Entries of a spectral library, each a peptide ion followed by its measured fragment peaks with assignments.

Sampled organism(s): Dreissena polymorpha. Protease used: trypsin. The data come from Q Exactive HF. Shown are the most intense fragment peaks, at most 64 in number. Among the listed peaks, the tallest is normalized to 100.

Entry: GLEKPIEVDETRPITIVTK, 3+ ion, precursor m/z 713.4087
[147.113 41] = y1
[171.113 40] = b2
[172.075 11]
[175.119 30]
[183.150 37]
[187.145 25]
[199.070 6]
[201.103 6]
[201.122 6]
[211.144 26]
[215.139 14]
[216.123 38]
[222.124 7]
[230.148 20] = y2-H2O
[235.144 62]
[240.134 100]
[248.161 64] = y2
[258.144 13]
[263.139 35]
[298.201 6]
[334.176 12]
[340.187 21] = int(PIE)
[347.228 19] = y3
[357.250 19]
[499.305 7]
[514.826 12] = y9²⁺
[518.232 10]
[522.266 13]
[571.324 7]
[579.348 6] = y10²⁺
[613.693 13] = y16³⁺
[626.333 17]
[665.300 19]
[666.305 19]
[682.873 11]
[704.842 6]
[709.856 6]
[722.419 7]
[757.421 11]
[807.453 16] = y14²⁺
[839.950 16] = b15²⁺
[851.397 13]
[852.407 16]
[855.987 97] = y15²⁺
[878.510 55]
[896.494 17] = b16²⁺
[928.526 7]
[940.477 12]
[949.497 5]
[991.598 16]
[1019.538 5]
[1020.536 6]
[1092.630 16]
[1163.681 33]
[1251.653 6]
[1253.662 5]
[1272.715 10] = y11
[1336.748 11]
[1364.738 20]
[1372.805 6]
[1435.818 7]
[1463.804 34]
[1465.794 5]
[1500.816 14] = y13
Posterior probability: 0.99

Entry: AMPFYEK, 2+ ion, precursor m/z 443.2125
[70.066 47] = P immonium
[72.081 12]
[74.061 3]
[82.066 5]
[84.045 2] = E-H2O immonium
[84.081 18] = K-NH3 immonium
[86.097 24]
[88.040 1]
[101.071 1]
[101.108 1] = K immonium
[102.055 2] = E immonium
[104.053 8] = M immonium
[110.072 7]
[112.087 3]
[120.081 14] = F immonium
[127.087 100]
[129.102 19] = y1-H2O
[130.087 7] = y1-NH3
[136.076 6] = Y immonium
[143.117 1]
[147.113 16] = y1
[159.091 5]
[175.090 52] = a2
[175.119 4]
[183.126 7]
[185.165 1]
[186.059 1]
[200.139 2]
[203.085 10] = b2
[214.270 4]
[217.134 22] = int(PF-CO)
[240.133 4]
[245.101 1]
[245.128 31] = int(PF)
[251.149 1]
[258.144 9] = y2-H2O
[265.117 3] = int(YE-CO)
[276.156 11] = y2
[283.144 6]
[284.172 1]
[293.113 5] = int(YE)
[301.113 3]
[311.136 4]
[328.120 5]
[328.614 1]
[342.174 15] = y5²⁺
[361.424 1]
[408.192 12] = int(PFY)
[439.157 1]
[439.219 22] = y3
[507.267 1]
[509.237 4]
[537.236 9] = int(PFYE)
[555.247 1]
[583.233 1]
[586.288 18] = y4
[591.328 1]
[683.339 17] = y5
[686.366 2]
Posterior probability: 0.99

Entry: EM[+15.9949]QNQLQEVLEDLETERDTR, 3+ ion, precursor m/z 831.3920
[175.119 10] = y1
[195.077 15]
[196.060 10]
[201.124 4]
[212.104 4]
[213.087 7] = b2-CH4SO
[226.083 6]
[228.135 5]
[243.109 8] = int(QN)
[245.077 6] = int(ED)
[259.075 24] = b2-H2O
[276.101 5] = int(M[+15.9949]Q)
[276.167 100] = y2
[277.085 7] = b2
[354.139 6]
[358.162 4] = int(LED)
[387.133 9] = b3-H2O
[436.231 4]
[501.178 6] = b4-H2O
[510.260 12] = y8²⁺
[567.775 5] = y9²⁺
[612.211 5]
[622.329 4]
[629.236 9] = b5-H2O
[688.839 9] = y11²⁺
[733.698 4]
[738.373 9] = y12²⁺
[738.874 9] = y12²⁺ 13C
[744.354 6]
[777.376 4] = y6
[791.922 5]
[792.414 5]
[802.893 18] = y13²⁺
[849.417 5]
[857.916 5] = y14-H2O²⁺
[858.410 16] = y14-NH3²⁺
[866.923 21] = y14²⁺
[871.914 4]
[907.489 13]
[908.505 7]
[923.465 27] = y15²⁺
[978.484 4] = y16-H2O²⁺
[978.983 12] = y16-NH3²⁺
[987.502 8] = y16²⁺
[988.481 7]
[1019.514 8] = y8
[1020.533 4]
[1024.478 4]
[1027.492 4]
[1035.999 5] = y17-NH3²⁺
[1044.514 18] = y17²⁺
[1091.518 4]
[1100.044 10] = y18-NH3²⁺
[1100.528 10]
[1108.548 7] = y18²⁺
[1109.036 9]
[1157.633 6]
[1201.590 4]
[1221.616 5]
[1329.617 6]
[1440.647 4]
[1457.694 7]
[1570.763 7]
[1699.830 4]
Posterior probability: 0.99